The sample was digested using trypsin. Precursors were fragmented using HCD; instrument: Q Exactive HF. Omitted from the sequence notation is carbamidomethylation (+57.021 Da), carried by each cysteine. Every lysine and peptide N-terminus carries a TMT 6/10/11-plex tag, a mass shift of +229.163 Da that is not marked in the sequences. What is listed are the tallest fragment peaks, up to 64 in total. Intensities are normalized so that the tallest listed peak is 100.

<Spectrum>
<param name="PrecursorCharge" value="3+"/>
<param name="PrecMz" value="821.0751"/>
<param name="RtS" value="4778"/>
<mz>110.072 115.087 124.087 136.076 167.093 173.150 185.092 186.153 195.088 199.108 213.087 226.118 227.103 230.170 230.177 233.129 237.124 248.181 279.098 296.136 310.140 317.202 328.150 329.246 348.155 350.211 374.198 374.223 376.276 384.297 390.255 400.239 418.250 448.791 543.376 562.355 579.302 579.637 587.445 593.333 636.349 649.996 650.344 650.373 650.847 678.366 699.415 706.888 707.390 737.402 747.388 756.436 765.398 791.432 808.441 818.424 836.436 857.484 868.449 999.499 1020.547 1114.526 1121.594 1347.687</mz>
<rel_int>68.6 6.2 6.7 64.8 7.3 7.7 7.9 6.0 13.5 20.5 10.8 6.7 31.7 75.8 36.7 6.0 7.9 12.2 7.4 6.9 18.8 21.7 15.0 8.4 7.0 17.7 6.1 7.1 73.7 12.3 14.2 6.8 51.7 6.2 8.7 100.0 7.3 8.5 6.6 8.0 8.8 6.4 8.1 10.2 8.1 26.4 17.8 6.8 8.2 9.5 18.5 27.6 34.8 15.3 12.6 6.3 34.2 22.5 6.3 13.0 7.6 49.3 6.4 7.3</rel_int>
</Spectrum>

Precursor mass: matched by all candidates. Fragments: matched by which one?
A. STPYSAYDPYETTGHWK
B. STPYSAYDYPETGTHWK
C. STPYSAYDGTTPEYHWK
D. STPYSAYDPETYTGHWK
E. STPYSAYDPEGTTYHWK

Option D: STPYSAYDPETYTGHWK.

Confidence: 99%
Annotation: y(2) = 562.355, intact tag = 230.170, y(1) = 376.276, imm. H = 110.072, imm. Y = 136.076, b(2) = 418.250, b(8) = 1114.526, b(5) = 765.398, b(6) = 836.436, int. PE = 227.103, y(4) = 756.436, b(4) = 678.366, y(5) = 857.484, b(1) = 317.202, int. TP = 199.108, int. PET-H2O = 310.140, b(5)-H2O = 747.388, y(3) = 699.415, y(3)^2 = 350.211, int. PET = 328.150, a(2) = 390.255, int. GH = 195.088, b(7) = 999.499, a(6) = 808.441, int. DP = 213.087, a(4) = 650.373, a(5) = 737.402, int. DP-CO = 185.092, y(6) = 1020.547, int. YD = 279.098, y(9) = 1347.687, int. GH-CO = 167.093, int. PYS = 348.155, int. TGH = 296.136, b(2)-H2O = 400.239, y(7) = 1121.594, b(6)-H2O = 818.424